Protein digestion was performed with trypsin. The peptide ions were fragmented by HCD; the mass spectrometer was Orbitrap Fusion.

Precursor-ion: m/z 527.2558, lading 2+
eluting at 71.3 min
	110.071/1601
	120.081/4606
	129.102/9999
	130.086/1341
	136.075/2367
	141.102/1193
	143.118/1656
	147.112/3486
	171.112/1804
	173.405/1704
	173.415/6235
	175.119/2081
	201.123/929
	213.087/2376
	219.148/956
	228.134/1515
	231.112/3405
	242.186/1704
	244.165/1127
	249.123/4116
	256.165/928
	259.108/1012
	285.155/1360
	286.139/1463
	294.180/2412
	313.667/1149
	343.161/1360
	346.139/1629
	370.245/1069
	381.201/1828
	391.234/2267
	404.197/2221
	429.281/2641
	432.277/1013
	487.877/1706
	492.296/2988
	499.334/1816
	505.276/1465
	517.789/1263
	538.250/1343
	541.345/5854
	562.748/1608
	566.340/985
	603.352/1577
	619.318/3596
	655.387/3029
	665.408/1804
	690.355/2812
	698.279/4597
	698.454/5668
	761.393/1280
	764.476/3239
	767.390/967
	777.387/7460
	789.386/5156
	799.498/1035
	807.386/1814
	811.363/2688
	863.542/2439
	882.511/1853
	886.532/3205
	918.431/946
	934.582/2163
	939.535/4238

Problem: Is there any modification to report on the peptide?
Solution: Modifications to report: none.

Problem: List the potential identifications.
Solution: EFSANNPFK - firm, 99%

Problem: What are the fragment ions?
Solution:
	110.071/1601 unassigned
	120.081/4606 imm(F)
	129.102/9999 y_1-H2O
	130.086/1341 y_1-NH3
	136.075/2367 unassigned
	141.102/1193 unassigned
	143.118/1656 unassigned
	147.112/3486 y_1
	171.112/1804 unassigned
	173.405/1704 unassigned
	173.415/6235 unassigned
	175.119/2081 unassigned
	201.123/929 unassigned
	213.087/2376 unassigned
	219.148/956 unassigned
	228.134/1515 unassigned
	231.112/3405 unassigned
	242.186/1704 unassigned
	244.165/1127 unassigned
	249.123/4116 a_2
	256.165/928 unassigned
	259.108/1012 b_2-H2O
	285.155/1360 unassigned
	286.139/1463 unassigned
	294.180/2412 y_2
	313.667/1149 unassigned
	343.161/1360 unassigned
	346.139/1629 b_3-H2O
	370.245/1069 unassigned
	381.201/1828 unassigned
	391.234/2267 y_3
	404.197/2221 unassigned
	429.281/2641 unassigned
	432.277/1013 unassigned
	487.877/1706 unassigned
	492.296/2988 unassigned
	499.334/1816 unassigned
	505.276/1465 y_4
	517.789/1263 unassigned
	538.250/1343 unassigned
	541.345/5854 unassigned
	562.748/1608 unassigned
	566.340/985 unassigned
	603.352/1577 unassigned
	619.318/3596 y_5
	655.387/3029 unassigned
	665.408/1804 unassigned
	690.355/2812 y_6
	698.279/4597 unassigned
	698.454/5668 unassigned
	761.393/1280 unassigned
	764.476/3239 unassigned
	767.390/967 unassigned
	777.387/7460 y_7
	789.386/5156 unassigned
	799.498/1035 unassigned
	807.386/1814 unassigned
	811.363/2688 unassigned
	863.542/2439 unassigned
	882.511/1853 unassigned
	886.532/3205 unassigned
	918.431/946 unassigned
	934.582/2163 unassigned
	939.535/4238 unassigned

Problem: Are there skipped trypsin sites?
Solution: It has none.

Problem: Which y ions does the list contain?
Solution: y1, y2, y3, y4, y5, y6 and y7.

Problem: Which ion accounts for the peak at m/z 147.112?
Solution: The identity of the m/z 147.112 peak is y_1: the last residue (K), charge 1+.